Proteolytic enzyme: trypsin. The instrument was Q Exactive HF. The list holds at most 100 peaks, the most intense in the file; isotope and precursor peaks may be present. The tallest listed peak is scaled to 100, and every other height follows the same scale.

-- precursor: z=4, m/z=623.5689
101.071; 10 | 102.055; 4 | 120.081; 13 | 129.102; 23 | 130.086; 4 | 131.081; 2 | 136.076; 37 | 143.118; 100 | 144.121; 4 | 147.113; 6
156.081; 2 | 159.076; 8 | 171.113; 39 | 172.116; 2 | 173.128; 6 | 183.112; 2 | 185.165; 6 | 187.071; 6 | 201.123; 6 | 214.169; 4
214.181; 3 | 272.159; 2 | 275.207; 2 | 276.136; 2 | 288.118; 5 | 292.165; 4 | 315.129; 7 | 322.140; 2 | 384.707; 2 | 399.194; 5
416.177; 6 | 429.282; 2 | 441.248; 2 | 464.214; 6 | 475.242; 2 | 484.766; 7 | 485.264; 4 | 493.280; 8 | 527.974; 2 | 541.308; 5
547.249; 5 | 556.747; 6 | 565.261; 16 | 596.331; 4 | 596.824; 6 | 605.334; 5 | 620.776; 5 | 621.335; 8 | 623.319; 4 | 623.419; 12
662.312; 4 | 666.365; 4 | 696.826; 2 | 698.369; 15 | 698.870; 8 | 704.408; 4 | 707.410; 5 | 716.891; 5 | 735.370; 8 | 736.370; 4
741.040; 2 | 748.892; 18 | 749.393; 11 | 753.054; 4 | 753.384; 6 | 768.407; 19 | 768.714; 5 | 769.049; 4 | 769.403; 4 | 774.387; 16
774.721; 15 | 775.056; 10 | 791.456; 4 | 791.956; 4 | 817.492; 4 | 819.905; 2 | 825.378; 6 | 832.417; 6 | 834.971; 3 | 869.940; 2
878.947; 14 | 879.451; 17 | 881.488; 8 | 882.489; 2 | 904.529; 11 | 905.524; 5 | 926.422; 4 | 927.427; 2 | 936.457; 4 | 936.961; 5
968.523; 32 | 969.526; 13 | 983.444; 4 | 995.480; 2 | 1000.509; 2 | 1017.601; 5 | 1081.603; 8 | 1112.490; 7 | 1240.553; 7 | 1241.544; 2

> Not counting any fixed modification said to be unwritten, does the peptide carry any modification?
Yes, specifically oxidation on M20.

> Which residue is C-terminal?
Lysine [K].

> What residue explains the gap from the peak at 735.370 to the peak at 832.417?
They sit 97.047 apart, and that matches proline (P) (residue mass 97.053).

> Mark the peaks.
147.113 = y1 +K, 275.207 = y2 +K, 493.280 = y4 +AM(+15.99), 621.335 = y5 +Q, 768.407 = y6 +F, 384.707 = y6++, 881.488 = y7 +L, 441.248 = y7++, 968.523 = y8 +S, 484.766 = y8++, 1081.603 = y9 +I, 541.308 = y9++, 605.334 = y10++ +Q, 698.369 = y12++ +GE, 748.892 = y13++ +T, 878.947 = y15++ +PY, 936.457 = y16++ +D, 1000.509 = y17++ +K, 774.387 = y20+++ +TGY, 171.113 = b2 +AV, 272.159 = b3 +T, 735.370 = b7, 832.417 = b8 +P, 995.480 = b9 +Y, 129.102 = y1-H2O, 130.086 = y1-NH3, 429.282 = y4-CH4SO, 704.408 = y6-CH4SO, 817.492 = y7-CH4SO, 904.529 = y8-CH4SO, 1017.601 = y9-CH4SO, 596.331 = y10-H2O++, 596.824 = y10-NH3++, 666.365 = y12-CH4SO++, 716.891 = y13-CH4SO++, 869.940 = y15-H2O++, 696.826 = b13-H2O++, 143.118 = a2, 131.081 = int TG-CO, 159.076 = int TG, 173.128 = int VT-CO, 183.112 = int VT-H2O, 187.071 = int GE, 201.123 = int VT, 276.136 = int M(+15.99)K, 288.118 = int TGE, 292.165 = int YK, 315.129 = int GEQ, 322.140 = int TGY, 416.177 = int TGEQ, 464.214 = int GYKD, 101.071 = imm. Q, 102.055 = imm. E, 120.081 = imm. F, 136.076 = imm. Y, 144.121 = a2 isotope, 172.116 = b2 isotope, 485.264 = y8++ isotope, 698.870 = y12++ isotope, 736.370 = b7 isotope, 749.393 = y13++ isotope, 774.721 = y20+++ isotope, 775.056 = y20+++ 2nd isotope, 879.451 = y15++ isotope, 882.489 = y7 isotope, 936.961 = y16++ isotope, 969.526 = y8 isotope

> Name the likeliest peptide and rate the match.
AVTGYKDPYTGEQISLFQAM(+15.99)KK
Match confidence: 99%

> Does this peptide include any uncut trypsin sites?
2, after K6 and K21.

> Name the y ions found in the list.
y1, y2, y4, y5, y6, y7, y8, y9, y10, y12, y13, y15, y16, y17 and y20.